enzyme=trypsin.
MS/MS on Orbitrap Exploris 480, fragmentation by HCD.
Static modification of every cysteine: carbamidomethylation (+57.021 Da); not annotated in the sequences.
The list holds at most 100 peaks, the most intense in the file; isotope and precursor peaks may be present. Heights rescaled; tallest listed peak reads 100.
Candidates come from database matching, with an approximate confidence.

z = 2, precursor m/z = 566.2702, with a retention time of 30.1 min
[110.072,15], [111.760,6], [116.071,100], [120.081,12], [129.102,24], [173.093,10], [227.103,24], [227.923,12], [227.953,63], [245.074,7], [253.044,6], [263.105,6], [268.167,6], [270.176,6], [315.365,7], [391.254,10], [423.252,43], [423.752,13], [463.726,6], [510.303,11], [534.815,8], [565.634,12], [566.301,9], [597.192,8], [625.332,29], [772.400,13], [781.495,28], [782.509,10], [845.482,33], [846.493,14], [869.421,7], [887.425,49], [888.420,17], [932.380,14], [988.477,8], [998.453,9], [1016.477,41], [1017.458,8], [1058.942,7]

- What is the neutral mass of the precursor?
  Computed: 1130.526 Da. Method: (m/z − 1.00728) × 2.

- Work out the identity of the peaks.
  116.071 = y1 +P | 510.303 = b6 | 625.332 = b7 +D | 772.400 = b8 +F | 887.425 = b9 +D | 1016.477 = b10 +E | 227.103 = y2-H2O | 869.421 = b9-H2O | 998.453 = b10-H2O | 988.477 = a10 | 263.105 = int DF | 120.081 = imm. F

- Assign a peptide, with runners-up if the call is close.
  KPAGGVDFDEP (prob. 99%)

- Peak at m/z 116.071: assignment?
  m/z: 116.071 | Ion: y1 | Description: the last residue (P), charge 1+

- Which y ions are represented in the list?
  y1.